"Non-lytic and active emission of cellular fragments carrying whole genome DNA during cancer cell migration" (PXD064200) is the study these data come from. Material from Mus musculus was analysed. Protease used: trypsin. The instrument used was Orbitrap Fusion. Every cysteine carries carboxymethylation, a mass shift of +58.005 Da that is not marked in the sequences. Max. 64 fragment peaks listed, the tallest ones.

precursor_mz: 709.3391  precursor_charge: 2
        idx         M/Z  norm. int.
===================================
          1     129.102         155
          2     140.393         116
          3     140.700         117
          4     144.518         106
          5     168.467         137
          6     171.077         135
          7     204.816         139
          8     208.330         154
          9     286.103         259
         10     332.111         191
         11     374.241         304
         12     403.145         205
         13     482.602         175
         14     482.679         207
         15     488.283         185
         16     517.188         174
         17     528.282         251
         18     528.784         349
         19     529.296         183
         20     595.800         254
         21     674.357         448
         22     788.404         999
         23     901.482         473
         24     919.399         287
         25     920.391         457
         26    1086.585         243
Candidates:
1. [+27.9949]-TSDANINWNNLK (probable, 85%)
2. none of these (unlikely, 15%)
Modified residues: formylation on the N-terminus
Chemical formula: C60H92N18O22
Precursor error: +0.2 ppm
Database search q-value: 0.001
Protein match: Serotransferrin (TF, Q29443)
Location: 457-468
Protein's organism: Bos taurus
Observed mass: 1416.664 Da
Order not shown by the fragments: T1-D3, N10-K12
Marked peaks: y1-H2O (129.102), b3 (332.111), y3 (374.241), b4 (403.145), y4 (488.283), b5 (517.188), y5 (674.357), y6 (788.404), y7 (901.482), y9 (1086.585)